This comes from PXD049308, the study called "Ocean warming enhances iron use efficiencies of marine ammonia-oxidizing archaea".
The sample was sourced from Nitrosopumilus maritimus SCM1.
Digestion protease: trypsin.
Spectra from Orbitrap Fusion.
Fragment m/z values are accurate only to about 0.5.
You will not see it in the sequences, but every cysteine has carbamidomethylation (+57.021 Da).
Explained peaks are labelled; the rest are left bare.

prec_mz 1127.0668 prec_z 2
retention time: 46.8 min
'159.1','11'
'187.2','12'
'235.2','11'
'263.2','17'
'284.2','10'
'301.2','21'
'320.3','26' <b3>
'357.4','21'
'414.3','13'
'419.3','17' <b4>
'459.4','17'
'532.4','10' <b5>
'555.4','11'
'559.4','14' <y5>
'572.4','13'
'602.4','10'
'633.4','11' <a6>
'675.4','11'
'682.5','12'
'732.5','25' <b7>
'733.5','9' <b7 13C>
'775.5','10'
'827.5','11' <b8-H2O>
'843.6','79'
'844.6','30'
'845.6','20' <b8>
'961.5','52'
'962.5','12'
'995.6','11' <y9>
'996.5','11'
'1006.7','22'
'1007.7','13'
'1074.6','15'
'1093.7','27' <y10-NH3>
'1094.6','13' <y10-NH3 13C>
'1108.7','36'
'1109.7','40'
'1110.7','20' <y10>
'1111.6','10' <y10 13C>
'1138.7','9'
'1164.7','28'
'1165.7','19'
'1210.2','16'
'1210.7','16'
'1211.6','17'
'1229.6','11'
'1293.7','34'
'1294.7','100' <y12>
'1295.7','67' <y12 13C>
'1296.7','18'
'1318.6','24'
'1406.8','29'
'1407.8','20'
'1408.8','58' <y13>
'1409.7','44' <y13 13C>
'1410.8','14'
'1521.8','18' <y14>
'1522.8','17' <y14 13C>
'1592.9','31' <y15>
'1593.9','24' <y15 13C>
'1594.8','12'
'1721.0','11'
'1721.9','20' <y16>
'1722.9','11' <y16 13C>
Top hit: GYVVIEAINPSDAYMAVEGVR
How sure: near certain
Other possibilities: none in contention
PTMs: none | Chemical formula: C100H157N25O32S | Precursor mass error: +1.9 ppm | Intensity explained: 44% | Bond coverage: 10 of 20 | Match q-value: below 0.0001 | Protein: Transcription elongation factor Spt5 (spt5, A9A583) | Location: 48-68